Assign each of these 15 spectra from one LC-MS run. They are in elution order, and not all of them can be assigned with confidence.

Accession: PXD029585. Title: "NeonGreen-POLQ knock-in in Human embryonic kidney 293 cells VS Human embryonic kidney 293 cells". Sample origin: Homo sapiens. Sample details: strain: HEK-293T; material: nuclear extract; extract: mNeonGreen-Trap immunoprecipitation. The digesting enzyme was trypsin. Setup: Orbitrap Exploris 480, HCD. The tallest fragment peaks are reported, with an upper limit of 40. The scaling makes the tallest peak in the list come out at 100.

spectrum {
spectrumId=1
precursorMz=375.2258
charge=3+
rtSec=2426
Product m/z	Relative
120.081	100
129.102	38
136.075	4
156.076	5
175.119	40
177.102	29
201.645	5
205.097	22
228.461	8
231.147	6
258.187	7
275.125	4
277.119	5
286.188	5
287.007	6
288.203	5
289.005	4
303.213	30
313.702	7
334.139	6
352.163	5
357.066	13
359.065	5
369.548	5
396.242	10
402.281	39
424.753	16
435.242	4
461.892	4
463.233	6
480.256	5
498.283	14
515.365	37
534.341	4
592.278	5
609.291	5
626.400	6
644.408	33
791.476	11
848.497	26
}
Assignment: KFGFELVKR
Reliability: 0.99
Chemical formula: C54H86N14O12 | Cleavages seen: 8 of 8 | Organism: Homo sapiens
Interpreted peaks:
| m/z | ion |
|---|---|
| 175.119 | y1 |
| 303.213 | y2 |
| 402.281 | y3 |
| 201.645 | y3^2 |
| 515.365 | y4 |
| 258.187 | y4^2 |
| 644.408 | y5 |
| 791.476 | y6 |
| 396.242 | y6^2 |
| 848.497 | y7 |
| 424.753 | y7^2 |
| 498.283 | y8^2 |
| 480.256 | b4 |
| 286.188 | y2-NH3 |
| 626.400 | y5-H2O |
| 313.702 | y5-H2O^2 |
| 463.233 | b4-NH3 |
| 592.278 | b5-NH3 |
| 369.548 | precursor-NH3^3 |
| 177.102 | internal FG-CO |
| 205.097 | internal FG |
| 277.119 | internal FE |
| 334.139 | internal GFE |
| 352.163 | internal FGF |
| 120.081 | imm(F) |

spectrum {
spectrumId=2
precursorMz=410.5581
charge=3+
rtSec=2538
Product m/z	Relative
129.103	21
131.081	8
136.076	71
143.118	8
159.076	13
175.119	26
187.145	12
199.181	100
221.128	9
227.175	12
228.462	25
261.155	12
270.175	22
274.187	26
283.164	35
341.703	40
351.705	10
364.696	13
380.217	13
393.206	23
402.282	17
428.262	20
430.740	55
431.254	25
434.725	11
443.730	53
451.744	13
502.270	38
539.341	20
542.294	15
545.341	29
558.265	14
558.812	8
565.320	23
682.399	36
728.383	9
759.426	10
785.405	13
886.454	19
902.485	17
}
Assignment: KEGWGLQGLNK
Reliability: 0.85
Chemical formula: C55H88N16O16 | Cleavages seen: 3 of 10 | Organism: Homo sapiens
Interpreted peaks:
| m/z | ion |
|---|---|
| 261.155 | y2 |
| 131.081 | y2^2 |
| 431.254 | y4 |
| 558.265 | b5 |
| 129.103 | y1-H2O |
| 542.294 | y5-NH3 |

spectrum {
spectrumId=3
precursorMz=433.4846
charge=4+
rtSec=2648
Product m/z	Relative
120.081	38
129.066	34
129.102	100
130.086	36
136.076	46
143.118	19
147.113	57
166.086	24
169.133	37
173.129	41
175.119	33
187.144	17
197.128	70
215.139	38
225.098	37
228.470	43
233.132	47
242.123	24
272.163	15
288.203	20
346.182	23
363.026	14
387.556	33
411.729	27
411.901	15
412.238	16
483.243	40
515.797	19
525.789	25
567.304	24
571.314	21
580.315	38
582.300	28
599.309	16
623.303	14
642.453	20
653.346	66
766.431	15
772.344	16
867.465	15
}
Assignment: EIESLEEERLDLKK
Reliability: 0.60
Interpreted peaks:
| m/z | ion |
|---|---|
| 147.113 | y1 |
| 515.797 | y8^2 |
| 580.315 | y9^2 |
| 129.102 | y1-H2O |
| 130.086 | y1-NH3 |
| 571.314 | y9-H2O^2 |
| 215.139 | a2 |

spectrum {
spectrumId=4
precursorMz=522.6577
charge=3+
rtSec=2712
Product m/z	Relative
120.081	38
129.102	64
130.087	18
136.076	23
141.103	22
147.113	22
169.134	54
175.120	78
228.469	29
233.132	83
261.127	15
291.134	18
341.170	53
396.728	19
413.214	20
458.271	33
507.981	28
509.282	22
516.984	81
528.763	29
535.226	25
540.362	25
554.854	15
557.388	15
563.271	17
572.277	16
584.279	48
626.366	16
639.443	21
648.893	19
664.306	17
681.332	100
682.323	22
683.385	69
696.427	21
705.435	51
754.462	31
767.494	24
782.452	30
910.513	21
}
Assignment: RLSTPAGVQVILRR
Reliability: 0.99
Chemical formula: C68H124N24O18 | Cleavages seen: 9 of 13 | Organism: Homo sapiens
Interpreted peaks:
| m/z | ion |
|---|---|
| 175.120 | y1 |
| 557.388 | y4 |
| 554.854 | y10^2 |
| 648.893 | y12^2 |
| 705.435 | y13^2 |
| 458.271 | b4 |
| 626.366 | b6 |
| 683.385 | b7 |
| 782.452 | b8 |
| 910.513 | b9 |
| 696.427 | b13^2 |
| 540.362 | y4-NH3 |
| 767.494 | y6-NH3 |
| 754.462 | a8 |
| 516.984 | precursor-NH3^3 |

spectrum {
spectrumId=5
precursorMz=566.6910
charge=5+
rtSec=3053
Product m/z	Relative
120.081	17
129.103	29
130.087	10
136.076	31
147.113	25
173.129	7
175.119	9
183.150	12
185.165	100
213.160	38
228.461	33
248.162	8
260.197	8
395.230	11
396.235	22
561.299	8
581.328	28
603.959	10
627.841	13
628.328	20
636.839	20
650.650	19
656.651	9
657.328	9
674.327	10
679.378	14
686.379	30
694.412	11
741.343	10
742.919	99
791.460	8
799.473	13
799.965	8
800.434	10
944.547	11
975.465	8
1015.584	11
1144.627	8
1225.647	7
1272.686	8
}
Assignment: KGTGKEQAPLEMSM[Oxidation]HPAASAPLSVFTK
Reliability: 0.45
Not ruled out: KGTGKEQAPLEM[Oxidation]SMHPAASAPLSVFTK - 0.40
Same sequence; the site is what is uncertain.
Organism: Homo sapiens
Interpreted peaks, taking the likeliest candidate:
| m/z | ion |
|---|---|
| 147.113 | y1 |
| 248.162 | y2 |
| 395.230 | y3 |
| 581.328 | y5 |
| 694.412 | y6 |
| 791.460 | y7 |
| 396.235 | y7^2 |
| 800.434 | b8 |
| 603.959 | b17^3 |
| 656.651 | b19^3 |
| 129.103 | y1-H2O |
| 130.087 | y1-NH3 |
| 561.299 | b11-H2O^2 |
| 975.465 | b19-H2O^2 |
| 120.081 | imm(F) |

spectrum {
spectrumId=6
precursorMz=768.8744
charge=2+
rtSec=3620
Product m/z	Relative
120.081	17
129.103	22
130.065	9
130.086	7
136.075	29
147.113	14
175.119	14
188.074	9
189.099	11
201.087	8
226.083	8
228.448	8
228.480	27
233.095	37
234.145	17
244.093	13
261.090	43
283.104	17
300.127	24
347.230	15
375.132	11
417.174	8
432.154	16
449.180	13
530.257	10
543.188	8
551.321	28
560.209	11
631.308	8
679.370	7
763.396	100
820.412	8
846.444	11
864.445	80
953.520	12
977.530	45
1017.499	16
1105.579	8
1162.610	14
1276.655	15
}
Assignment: MENGQITPDGFLSK
Reliability: 0.99
Chemical formula: C66H105N17O23S | Cleavages seen: 10 of 13 | Organism: Homo sapiens
Interpreted peaks:
| m/z | ion |
|---|---|
| 147.113 | y1 |
| 234.145 | y2 |
| 347.230 | y3 |
| 551.321 | y5 |
| 763.396 | y7 |
| 864.445 | y8 |
| 977.530 | y9 |
| 1105.579 | y10 |
| 1162.610 | y11 |
| 1276.655 | y12 |
| 261.090 | b2 |
| 375.132 | b3 |
| 432.154 | b4 |
| 560.209 | b5 |
| 129.103 | y1-H2O |
| 130.086 | y1-NH3 |
| 846.444 | y8-H2O |
| 543.188 | b5-NH3 |
| 233.095 | a2 |
| 226.083 | internal EN-H2O |
| 244.093 | internal EN |
| 417.174 | internal PDGF |
| 530.257 | internal PDGFL |
| 120.081 | imm(F) |

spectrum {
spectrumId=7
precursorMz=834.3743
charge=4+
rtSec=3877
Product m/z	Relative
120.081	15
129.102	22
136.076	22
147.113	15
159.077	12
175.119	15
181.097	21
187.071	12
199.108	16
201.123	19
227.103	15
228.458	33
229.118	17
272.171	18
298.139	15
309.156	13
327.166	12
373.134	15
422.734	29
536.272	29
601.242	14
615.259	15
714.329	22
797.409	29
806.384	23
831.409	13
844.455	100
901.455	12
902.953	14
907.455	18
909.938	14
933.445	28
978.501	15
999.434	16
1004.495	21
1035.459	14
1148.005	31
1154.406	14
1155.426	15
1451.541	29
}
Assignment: VEDQELPTQPEAPDEHQDMDADPGGPEFLK
Reliability: 0.60
Interpreted peaks:
| m/z | ion |
|---|---|
| 147.113 | y1 |
| 844.455 | y8 |
| 422.734 | y8^2 |
| 999.434 | y18^2 |
| 1148.005 | y21^2 |
| 229.118 | b2 |
| 601.242 | b5 |
| 714.329 | b6 |
| 129.102 | y1-H2O |
| 201.123 | a2 |
| 298.139 | internal PEA |
| 309.156 | internal PGGP |
| 327.166 | internal PTQ |
| 373.134 | internal EDQ |
| 120.081 | imm(F) |

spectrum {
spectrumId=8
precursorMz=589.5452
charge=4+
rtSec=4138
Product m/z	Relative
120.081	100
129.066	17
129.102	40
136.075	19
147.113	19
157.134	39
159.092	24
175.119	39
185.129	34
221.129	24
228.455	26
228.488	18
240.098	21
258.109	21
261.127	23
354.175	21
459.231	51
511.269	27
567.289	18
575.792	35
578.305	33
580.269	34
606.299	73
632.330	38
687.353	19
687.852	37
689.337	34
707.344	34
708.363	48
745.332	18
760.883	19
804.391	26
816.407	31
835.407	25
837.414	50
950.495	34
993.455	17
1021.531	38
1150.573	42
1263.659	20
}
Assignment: NRTSFTQEQIEALEKEFER
Reliability: 0.99
Chemical formula: C101H159N29O36 | Cleavages seen: 12 of 18 | Organism: Homo sapiens
Interpreted peaks:
| m/z | ion |
|---|---|
| 175.119 | y1 |
| 580.269 | y4 |
| 708.363 | y5 |
| 837.414 | y6 |
| 950.495 | y7 |
| 1021.531 | y8 |
| 511.269 | y8^2 |
| 1150.573 | y9 |
| 575.792 | y9^2 |
| 1263.659 | y10 |
| 632.330 | y10^2 |
| 760.883 | y12^2 |
| 459.231 | b4 |
| 606.299 | b5 |
| 707.344 | b6 |
| 354.175 | b6^2 |
| 835.407 | b7 |
| 687.353 | y11-H2O^2 |
| 687.852 | y11-NH3^2 |
| 816.407 | y13-NH3^2 |
| 689.337 | b6-H2O |
| 578.305 | a5 |
| 157.134 | internal AL-CO |
| 185.129 | internal AL |
| 240.098 | internal QE-H2O |
| 258.109 | internal QE |
| 120.081 | imm(F) |

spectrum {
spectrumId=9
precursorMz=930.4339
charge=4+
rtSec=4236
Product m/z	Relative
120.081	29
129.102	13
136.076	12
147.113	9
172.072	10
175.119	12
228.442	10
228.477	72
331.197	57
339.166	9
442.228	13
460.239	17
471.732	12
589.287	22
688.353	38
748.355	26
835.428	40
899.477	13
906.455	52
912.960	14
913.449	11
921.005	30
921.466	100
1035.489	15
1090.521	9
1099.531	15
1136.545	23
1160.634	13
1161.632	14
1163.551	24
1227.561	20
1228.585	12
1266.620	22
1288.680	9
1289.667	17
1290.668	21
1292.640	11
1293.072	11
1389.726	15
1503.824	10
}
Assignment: NGSFWRPPPLNPYLHGM[Oxidation]SEEQETEAFVEEPSK
Reliability: 0.90
Chemical formula: C166H240N42O54S | Cleavages seen: 15 of 31 | Organism: Homo sapiens
Interpreted peaks:
| m/z | ion |
|---|---|
| 147.113 | y1 |
| 331.197 | y3 |
| 460.239 | y4 |
| 589.287 | y5 |
| 688.353 | y6 |
| 835.428 | y7 |
| 906.455 | y8 |
| 1035.489 | y9 |
| 1136.545 | y10 |
| 172.072 | b2 |
| 748.355 | b6 |
| 471.732 | b8^2 |
| 1266.620 | b11 |
| 1163.551 | b20^2 |
| 1227.561 | b21^2 |
| 129.102 | y1-H2O |
| 442.228 | y4-H2O |
| 1090.521 | b19-NH3^2 |
| 120.081 | imm(F) |
| 136.076 | imm(Y) |

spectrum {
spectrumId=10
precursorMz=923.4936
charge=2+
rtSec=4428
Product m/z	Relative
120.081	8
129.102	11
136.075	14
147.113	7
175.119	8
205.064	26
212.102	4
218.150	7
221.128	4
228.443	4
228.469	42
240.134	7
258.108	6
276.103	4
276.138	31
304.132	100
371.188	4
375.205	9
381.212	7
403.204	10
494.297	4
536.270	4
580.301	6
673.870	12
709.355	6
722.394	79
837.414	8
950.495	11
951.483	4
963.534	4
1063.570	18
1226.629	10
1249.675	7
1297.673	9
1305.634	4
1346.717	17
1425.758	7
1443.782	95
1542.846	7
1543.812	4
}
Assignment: M[Oxidation]GVVPPGTQVEQLLYAK
Reliability: 0.99
Chemical formula: C83H136N20O25S | Cleavages seen: 9 of 16 | Organism: Homo sapiens
Interpreted peaks:
| m/z | ion |
|---|---|
| 147.113 | y1 |
| 218.150 | y2 |
| 381.212 | y3 |
| 494.297 | y4 |
| 1249.675 | y11 |
| 1346.717 | y12 |
| 673.870 | y12^2 |
| 1443.782 | y13 |
| 722.394 | y13^2 |
| 1542.846 | y14 |
| 205.064 | b2 |
| 304.132 | b3 |
| 403.204 | b4 |
| 129.102 | y1-H2O |
| 1425.758 | y13-H2O |
| 240.134 | b3-CH4SO |
| 276.138 | a3 |
| 375.205 | a4 |
| 258.108 | internal EQ |
| 136.075 | imm(Y) |

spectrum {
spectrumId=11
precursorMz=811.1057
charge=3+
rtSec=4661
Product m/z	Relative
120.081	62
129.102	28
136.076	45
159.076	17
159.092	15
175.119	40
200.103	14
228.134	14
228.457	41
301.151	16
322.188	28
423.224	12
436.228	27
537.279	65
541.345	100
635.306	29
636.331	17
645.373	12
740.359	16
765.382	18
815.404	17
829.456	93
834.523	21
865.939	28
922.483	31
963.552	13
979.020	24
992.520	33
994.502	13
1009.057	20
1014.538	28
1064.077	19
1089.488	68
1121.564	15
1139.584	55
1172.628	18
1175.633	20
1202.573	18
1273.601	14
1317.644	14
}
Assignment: RSALIPPVEETVFYPSPYPIR
Reliability: 0.90
Chemical formula: C115H175N27O31 | Cleavages seen: 8 of 20 | Organism: Homo sapiens
Interpreted peaks:
| m/z | ion |
|---|---|
| 175.119 | y1 |
| 645.373 | y5 |
| 829.456 | y7 |
| 992.520 | y8 |
| 1139.584 | y9 |
| 541.345 | b5 |
| 834.523 | b8 |
| 963.552 | b9 |
| 1121.564 | y9-H2O |
| 1175.633 | b11-H2O |
| 159.076 | internal SA |
| 423.224 | internal PPVE |
| 120.081 | imm(F) |
| 136.076 | imm(Y) |

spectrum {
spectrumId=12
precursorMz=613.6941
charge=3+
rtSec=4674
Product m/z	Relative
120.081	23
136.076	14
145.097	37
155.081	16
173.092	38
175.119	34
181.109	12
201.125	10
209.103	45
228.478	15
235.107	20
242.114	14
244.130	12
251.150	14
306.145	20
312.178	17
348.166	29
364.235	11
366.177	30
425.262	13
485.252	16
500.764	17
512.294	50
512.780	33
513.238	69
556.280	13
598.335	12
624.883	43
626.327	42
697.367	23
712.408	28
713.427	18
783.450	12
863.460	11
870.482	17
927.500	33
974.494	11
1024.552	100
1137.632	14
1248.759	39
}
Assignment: TAAYAIPMLQLLLHRK
Reliability: 0.60
Interpreted peaks:
| m/z | ion |
|---|---|
| 1248.759 | y10 |
| 624.883 | y10^2 |
| 173.092 | b2 |
| 244.130 | b3 |
| 155.081 | b2-H2O |
| 145.097 | a2 |
| 136.076 | imm(Y) |

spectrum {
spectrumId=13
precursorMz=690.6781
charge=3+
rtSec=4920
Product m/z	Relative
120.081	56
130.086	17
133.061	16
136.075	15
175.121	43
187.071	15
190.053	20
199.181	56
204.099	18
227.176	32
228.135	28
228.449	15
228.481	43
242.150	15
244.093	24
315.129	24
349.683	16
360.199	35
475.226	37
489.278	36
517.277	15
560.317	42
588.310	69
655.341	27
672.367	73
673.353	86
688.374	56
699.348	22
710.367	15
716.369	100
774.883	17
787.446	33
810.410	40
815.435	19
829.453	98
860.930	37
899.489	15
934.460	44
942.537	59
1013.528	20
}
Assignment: TTFTAEQLEELERAFER
Reliability: 0.90
Chemical formula: C90H140N24O32 | Cleavages seen: 6 of 16 | Organism: Homo sapiens
Interpreted peaks:
| m/z | ion |
|---|---|
| 175.121 | y1 |
| 710.367 | y11^2 |
| 860.930 | y14^2 |
| 934.460 | y15^2 |
| 774.883 | b13^2 |
| 810.410 | b14^2 |
| 120.081 | imm(F) |
Probably mixed in: ILTATVDNANILLQIDNAR, charge 3, m/z 690.05; its peaks: b2 227.176, y3 360.199, y4 475.226, y5 588.310, y6 716.369, y7 829.453, b9 899.489, y8 942.537, b10 1013.528

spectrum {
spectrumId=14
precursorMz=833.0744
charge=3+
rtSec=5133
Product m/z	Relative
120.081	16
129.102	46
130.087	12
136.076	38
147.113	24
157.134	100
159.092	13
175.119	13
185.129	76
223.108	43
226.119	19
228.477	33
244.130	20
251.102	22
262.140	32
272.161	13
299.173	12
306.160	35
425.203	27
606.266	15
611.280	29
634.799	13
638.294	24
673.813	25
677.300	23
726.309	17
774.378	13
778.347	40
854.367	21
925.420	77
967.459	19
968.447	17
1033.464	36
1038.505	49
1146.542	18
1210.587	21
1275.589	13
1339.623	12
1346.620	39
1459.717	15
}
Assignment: ERVPYTDDGLEAIIFTAQGDMR
Reliability: 0.99
Chemical formula: C108H169N29O37S | Cleavages seen: 11 of 21 | Organism: Homo sapiens
Interpreted peaks:
| m/z | ion |
|---|---|
| 175.119 | y1 |
| 306.160 | y2 |
| 606.266 | y5 |
| 677.300 | y6 |
| 778.347 | y7 |
| 925.420 | y8 |
| 1038.505 | y9 |
| 1033.464 | b9 |
| 1146.542 | b10 |
| 1275.589 | b11 |
| 638.294 | b11^2 |
| 1346.620 | b12 |
| 673.813 | b12^2 |
| 1459.717 | b13 |
| 120.081 | imm(F) |
| 136.076 | imm(Y) |
Probably mixed in: LASYLDKVQALEEANNDLENKIQDWYDK, charge 4, m/z 832.16; its peaks: y1 147.113, b2 185.129, y2 262.140, b3 272.161, y3 425.203, y4 611.280, y5 726.309, y6 854.367

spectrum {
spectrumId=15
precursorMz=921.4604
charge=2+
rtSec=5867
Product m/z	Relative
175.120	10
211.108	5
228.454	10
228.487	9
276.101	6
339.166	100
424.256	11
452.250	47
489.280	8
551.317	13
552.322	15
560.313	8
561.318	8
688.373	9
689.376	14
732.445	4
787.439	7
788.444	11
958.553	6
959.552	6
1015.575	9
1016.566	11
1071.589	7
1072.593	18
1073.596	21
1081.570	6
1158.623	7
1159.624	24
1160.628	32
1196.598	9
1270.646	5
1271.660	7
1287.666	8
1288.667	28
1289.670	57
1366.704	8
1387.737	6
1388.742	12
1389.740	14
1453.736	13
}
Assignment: SGMISGLDFSDIMVTIR
Reliability: 0.90
Chemical formula: C79H132N20O26S2 | Cleavages seen: 7 of 16 | Organism: Homo sapiens
Interpreted peaks:
| m/z | ion |
|---|---|
| 175.120 | y1 |
| 732.445 | y6 |
| 1081.570 | y9 |
| 1196.598 | y10 |
| 1366.704 | y12 |
| 1453.736 | y13 |
| 276.101 | b3 |